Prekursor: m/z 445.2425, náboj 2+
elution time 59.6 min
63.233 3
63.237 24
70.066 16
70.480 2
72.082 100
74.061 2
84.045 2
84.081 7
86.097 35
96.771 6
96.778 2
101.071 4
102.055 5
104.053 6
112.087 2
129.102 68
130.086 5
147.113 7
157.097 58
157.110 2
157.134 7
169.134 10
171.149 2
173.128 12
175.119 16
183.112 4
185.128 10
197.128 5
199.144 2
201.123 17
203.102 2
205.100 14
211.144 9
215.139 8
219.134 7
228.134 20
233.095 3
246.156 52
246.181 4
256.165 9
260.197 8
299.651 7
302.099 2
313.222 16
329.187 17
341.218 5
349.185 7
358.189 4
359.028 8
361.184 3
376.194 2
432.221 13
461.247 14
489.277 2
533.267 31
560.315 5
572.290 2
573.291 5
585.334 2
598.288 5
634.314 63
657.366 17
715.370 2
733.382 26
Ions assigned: y1 = 175.119, y2 = 246.156, y3 = 361.184, y4 = 432.221, y5 = 533.267, y6 = 634.314, y7 = 733.382, b2 = 157.097, b3 = 256.165, b8 = 715.370, y1-H2O = 157.110, y7-H2O^2+ = 358.189, a2 = 129.102, internal-VV-CO = 171.149, internal-VT-CO = 173.128, internal-VT-H2O = 183.112, internal-VV = 199.144, internal-VT = 201.123, internal-TT = 203.102, immonium V = 72.082, immonium T = 74.061, immonium R-NH3 = 112.087
Putative peptide: GVVTTADAR (confidence 99%)
Mods: none
Molecular formula: C36H64N12O14
Explained intensity: 59%
Bonds covered: 7 of 8
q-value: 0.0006
Observed mass: 888.470 Da
Order not shown by the fragments: G1-V2

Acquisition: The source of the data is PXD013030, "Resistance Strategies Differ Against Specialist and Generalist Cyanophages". Experimental condition: organism: Synechococcus; treatment: cyanophage infection. For digestion, trypsin was used. Instrument: Q Exactive (fragmentation by HCD).